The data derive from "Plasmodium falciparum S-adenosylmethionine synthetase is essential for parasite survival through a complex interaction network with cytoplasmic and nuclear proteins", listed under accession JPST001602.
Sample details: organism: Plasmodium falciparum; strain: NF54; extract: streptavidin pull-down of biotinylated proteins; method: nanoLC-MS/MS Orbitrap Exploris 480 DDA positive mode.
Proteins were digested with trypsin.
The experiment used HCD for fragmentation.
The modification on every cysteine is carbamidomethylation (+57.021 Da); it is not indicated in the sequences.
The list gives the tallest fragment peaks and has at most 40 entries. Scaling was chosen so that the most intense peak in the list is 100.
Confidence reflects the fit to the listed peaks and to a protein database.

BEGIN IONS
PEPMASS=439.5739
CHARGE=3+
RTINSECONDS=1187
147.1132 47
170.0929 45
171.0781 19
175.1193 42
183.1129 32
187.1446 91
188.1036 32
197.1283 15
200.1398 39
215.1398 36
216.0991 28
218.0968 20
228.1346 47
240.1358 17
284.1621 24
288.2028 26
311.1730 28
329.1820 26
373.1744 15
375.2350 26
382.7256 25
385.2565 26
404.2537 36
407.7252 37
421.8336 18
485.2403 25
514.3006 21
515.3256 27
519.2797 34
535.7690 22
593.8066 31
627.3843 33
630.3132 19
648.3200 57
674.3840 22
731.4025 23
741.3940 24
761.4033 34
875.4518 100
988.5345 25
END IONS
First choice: INTINIEDKEK (confidence 0.99)
Cleavages seen: 8 of 10 | Order not shown by the fragments: I1-N2, K9-E10
Fragment annotation:
m/z 147.1132: y1
m/z 187.1446: TI-28 internal
m/z 188.1036: NT-28 internal
m/z 197.1283: TI-18 internal
m/z 200.1398: a2
m/z 215.1398: TI internal
m/z 216.0991: NT internal
m/z 228.1346: b2
m/z 311.1730: b3-18
m/z 329.1820: b3
m/z 373.1744: EDK internal
m/z 404.2537: y3
m/z 519.2797: y4
m/z 593.8066: y10-17(2+)
m/z 630.3132: y5-18
m/z 648.3200: y5
m/z 761.4033: y6
m/z 875.4518: y7
m/z 988.5345: y8